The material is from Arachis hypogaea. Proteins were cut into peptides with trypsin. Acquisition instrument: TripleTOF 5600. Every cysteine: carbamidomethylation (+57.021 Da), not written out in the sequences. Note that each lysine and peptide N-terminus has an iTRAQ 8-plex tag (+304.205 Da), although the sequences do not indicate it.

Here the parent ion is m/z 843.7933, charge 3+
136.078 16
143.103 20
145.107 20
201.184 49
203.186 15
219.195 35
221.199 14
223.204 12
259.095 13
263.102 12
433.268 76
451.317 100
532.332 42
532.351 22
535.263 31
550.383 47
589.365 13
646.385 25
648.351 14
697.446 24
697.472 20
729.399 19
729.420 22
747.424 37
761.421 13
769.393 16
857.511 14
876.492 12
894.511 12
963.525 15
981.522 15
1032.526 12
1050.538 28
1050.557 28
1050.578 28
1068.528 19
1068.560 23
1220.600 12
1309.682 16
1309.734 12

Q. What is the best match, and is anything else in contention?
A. QVGGTFSSLGAFDTCFVK
Probability correct: 99%

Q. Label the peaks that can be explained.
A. 451.317 -> y1; 433.268 -> b1; 550.383 -> y2; 532.332 -> b2; 747.424 -> b5; 1050.557 -> b8-H2O; 646.385 -> b4; 697.446 -> y3; 1068.560 -> b8; 729.420 -> b5-H2O; 1309.682 -> b11; 981.522 -> b7; 963.525 -> b7-H2O; 589.365 -> b3; 263.102 -> internal FD; 876.492 -> b6-H2O; 894.511 -> b6; 1220.600 -> y7

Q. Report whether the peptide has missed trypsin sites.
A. No missed cleavages.